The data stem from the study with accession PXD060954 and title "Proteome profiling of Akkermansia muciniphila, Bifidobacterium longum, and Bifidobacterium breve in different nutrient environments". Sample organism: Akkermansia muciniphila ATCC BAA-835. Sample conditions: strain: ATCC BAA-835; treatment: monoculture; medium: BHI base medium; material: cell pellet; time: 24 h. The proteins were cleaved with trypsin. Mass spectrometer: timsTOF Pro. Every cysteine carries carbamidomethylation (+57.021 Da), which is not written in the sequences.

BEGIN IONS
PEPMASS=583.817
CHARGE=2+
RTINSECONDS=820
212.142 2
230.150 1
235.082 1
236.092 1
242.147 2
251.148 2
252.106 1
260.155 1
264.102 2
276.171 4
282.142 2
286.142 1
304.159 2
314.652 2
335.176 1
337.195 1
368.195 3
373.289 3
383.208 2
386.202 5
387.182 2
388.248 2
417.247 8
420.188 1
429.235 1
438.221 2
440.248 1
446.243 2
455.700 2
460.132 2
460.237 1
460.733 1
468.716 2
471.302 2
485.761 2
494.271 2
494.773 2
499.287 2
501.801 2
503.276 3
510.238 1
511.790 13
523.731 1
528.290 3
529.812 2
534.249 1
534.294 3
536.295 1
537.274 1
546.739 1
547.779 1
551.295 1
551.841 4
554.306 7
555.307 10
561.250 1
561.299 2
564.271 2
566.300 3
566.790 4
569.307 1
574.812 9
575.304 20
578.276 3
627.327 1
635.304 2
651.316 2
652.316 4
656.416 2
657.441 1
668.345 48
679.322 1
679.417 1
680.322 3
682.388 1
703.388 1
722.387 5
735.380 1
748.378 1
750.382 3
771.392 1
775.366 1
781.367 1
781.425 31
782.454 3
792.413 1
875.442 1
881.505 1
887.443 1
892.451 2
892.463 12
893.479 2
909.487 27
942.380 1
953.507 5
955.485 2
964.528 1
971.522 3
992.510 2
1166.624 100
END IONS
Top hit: GSLQINHLER 99%
Modifications: none | Calculated monoisotopic mass: 1165.6204 Da | Backbone bonds with an ion: 9 of 9 | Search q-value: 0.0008 | Protein match: Uncharacterized protein (Amuc_2155, B2UPT5) | Protein positions: 186-195 | Taxon: Akkermansia muciniphila
Fragment assignments:
- prec, 1166.624
- y5, 668.345
- y6, 781.425
- y7, 909.487
- prec-17^2, 575.304
- y8^2, 511.790
- y7-17, 892.463
- y9^2, 555.307
- prec-18^2, 574.812
- y3, 417.247
- y4, 554.306
- a7, 722.387
- b4, 386.202
- b7, 750.382
- y8-17^2, 503.276
- b4-18, 368.195
- b5, 499.287
- y5-17, 651.316
- b9, 992.510
- y7-18^2, 446.243
- HL internal, 251.148
- y2, 304.159
- y4-18, 536.295
- y4-17, 537.274
- a3, 230.150
- NH internal, 252.106